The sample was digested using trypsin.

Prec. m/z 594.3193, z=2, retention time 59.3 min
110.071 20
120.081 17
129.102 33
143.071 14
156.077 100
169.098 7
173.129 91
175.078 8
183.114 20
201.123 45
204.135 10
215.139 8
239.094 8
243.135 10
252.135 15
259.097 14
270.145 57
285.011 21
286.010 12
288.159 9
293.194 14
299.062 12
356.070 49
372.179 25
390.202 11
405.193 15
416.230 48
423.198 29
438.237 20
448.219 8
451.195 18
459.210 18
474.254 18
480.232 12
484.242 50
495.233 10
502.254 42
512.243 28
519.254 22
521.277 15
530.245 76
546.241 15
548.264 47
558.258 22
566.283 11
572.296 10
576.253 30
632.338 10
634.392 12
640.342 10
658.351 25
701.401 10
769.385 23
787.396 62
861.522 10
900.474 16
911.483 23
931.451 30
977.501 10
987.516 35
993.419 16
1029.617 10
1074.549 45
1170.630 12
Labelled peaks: y(1)+ +H (156.077), y(3)+ +FL (416.230), y(5)+ +EI (658.351), y(6)+ +E (787.396), y(7)+ +I (900.474), y(8)+ +S (987.516), y(9)+ +S (1074.549), b(2)+ +IS (201.123), b(3)+ +S (288.159), y(5)-H2O+ (640.342), y(6)-H2O+ (769.385), b(2)-H2O+ (183.114), b(3)-H2O+ (270.145), a(2)+ (173.129), int(IE-CO) (215.139), int(IE) (243.135), int(IEE) (372.179), int(EIF) (390.202), int(SIEE) (459.210), imm. H (110.071), imm. F (120.081)
Best hit: ISSIEEIFLH (confidence 99%)
Molecular formula: C55H86N12O17
Mass error: +0.6 ppm
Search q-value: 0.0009
Precursor neutral mass: 1186.624 Da
Residues the ladder does not order: E6-I7, F8-L9